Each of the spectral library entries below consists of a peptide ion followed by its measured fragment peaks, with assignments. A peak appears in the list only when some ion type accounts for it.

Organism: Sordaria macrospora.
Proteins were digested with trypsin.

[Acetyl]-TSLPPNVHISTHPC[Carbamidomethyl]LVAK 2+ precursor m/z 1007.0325
147.114 (2) y1+
212.104 (1) int PN
213.087 (13) b2-H2O+
218.149 (2) y2+
231.097 (3) b2+
258.091 (2) int PC[Carbamidomethyl]
298.176 (6) int SLP
309.155 (7) int PPN
316.186 (7) a3+
317.218 (3) y3+
326.171 (13) b3-H2O+
344.182 (11) b3+
371.175 (5) int PC[Carbamidomethyl]L
408.224 (12) int PPNV
430.303 (2) y4+
441.234 (3) b4+
470.244 (4) int PC[Carbamidomethyl]LV
541.282 (2) int PC[Carbamidomethyl]LVA
545.284 (5) int PPNVH
590.331 (1) y5+
631.837 (4) y11++
658.365 (5) int PPNVHI
687.386 (31) y6+
738.391 (2) y13++
751.397 (3) b7+
786.920 (5) y14++
792.383 (2) b14++
824.448 (5) y7+
826.444 (6) y15-H2O++
826.931 (5) y15-NH3++
835.448 (100) y15++
848.930 (4) b15++
888.458 (11) b8+
891.983 (2) y16++
898.464 (5) b16++
925.493 (4) y8+
933.975 (2) b17++
984.498 (2) b9-NH3+
998.030 (4) p-H2O++
998.515 (4) p-NH3++
1001.540 (4) b9+
1012.524 (19) y9+
1088.559 (2) b10+
1125.617 (11) y10+
1189.612 (3) b11+
1244.678 (4) y11-H2O+
1262.665 (21) y11+
1308.664 (3) b12-H2O+
1361.724 (6) y12+
1475.785 (4) y13+
1572.836 (33) y14+
1651.864 (3) y15-H2O+
1652.839 (2) y15-NH3+
1669.887 (43) y15+
Confidence in the match: 99%

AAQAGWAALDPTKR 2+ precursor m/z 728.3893
115.087 (5) a2+
129.066 (2) int AG
143.082 (12) b2+
159.091 (3) immonium W
172.109 (2) int AQ-CO
175.119 (9) y1+
200.103 (14) int AQ
243.146 (7) a3+
271.140 (39) b3+
315.144 (4) int AGW
342.177 (12) b4+
382.174 (3) b5-NH3+
386.182 (6) int AGWA
399.198 (8) b5+
501.314 (100) y4+
557.286 (6) a6+
568.246 (4) b6-NH3+
585.276 (10) b6+
616.340 (18) y5+
656.315 (8) b7+
800.463 (41) y7+
871.500 (82) y8+
1057.577 (37) y9+
1114.596 (73) y10+
1185.635 (38) y11+
Confidence in the match: 99%

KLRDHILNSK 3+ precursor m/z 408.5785
86.096 (100) immonium L/I
110.072 (22) immonium H
129.102 (60) y1-H2O+
130.086 (19) y1-NH3+
147.112 (15) y1+
234.144 (17) y2+
317.178 (20) b5-NH3++
348.185 (24) y3+
461.271 (55) y4+
496.286 (13) b4-NH3+
513.316 (11) b4+
548.316 (18) y9++
633.345 (60) b5-NH3+
650.367 (23) b5+
Confidence in the match: 99%

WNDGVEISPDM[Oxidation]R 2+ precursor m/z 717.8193
129.102 (11) int GV-CO
157.097 (2) int GV
159.092 (100) immonium W
175.119 (11) y1+
201.123 (2) int IS
230.077 (8) int ND
258.156 (36) y2-CH4SO+
272.124 (4) int DGV
284.103 (46) b2-NH3+
286.139 (2) int GVE
287.098 (10) int NDG
301.128 (21) b2+
322.154 (53) y2+
386.166 (7) int NDGV
399.130 (24) b3-NH3+
401.169 (5) int DGVE
416.157 (8) b3+
437.181 (2) y3+
456.151 (24) b4-NH3+
473.177 (8) b4+
534.234 (28) y4+
544.251 (9) a5+
555.217 (11) b5-NH3+
557.268 (47) y5-CH4SO+
572.247 (4) b5+
603.256 (2) y5-H2O+
621.266 (78) y5+
670.352 (30) y6-CH4SO+
684.257 (12) b6-NH3+
701.287 (4) b6+
734.350 (43) y6+
797.346 (4) b7-NH3+
799.393 (72) y7-CH4SO+
845.384 (14) y7-H2O+
863.393 (85) y7+
955.481 (32) y9-CH4SO+
962.461 (12) y8+
1019.483 (25) y9+
1070.512 (47) y10-CH4SO+
1134.506 (32) y10+
1184.562 (14) y11-CH4SO+
Confidence in the match: 99%

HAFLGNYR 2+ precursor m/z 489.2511
86.097 (7) immonium L/I
110.071 (100) immonium H
112.087 (2) immonium R-NH3
120.081 (6) immonium F
136.076 (4) immonium Y
175.119 (14) y1+
181.108 (41) a2+
209.103 (72) b2+
233.165 (2) int FL-CO
261.159 (2) int FL
321.155 (4) y2-NH3+
338.159 (19) b3-H2O+
356.169 (8) b3+
435.197 (2) y3-NH3+
469.254 (2) b4+
480.241 (4) p-H2O++
492.223 (2) y4-NH3+
509.245 (14) y4+
605.302 (1) y5-NH3+
622.330 (20) y5+
640.320 (1) b6+
752.372 (2) y6-NH3+
769.398 (77) y6+
840.435 (54) y7+
Confidence in the match: 99%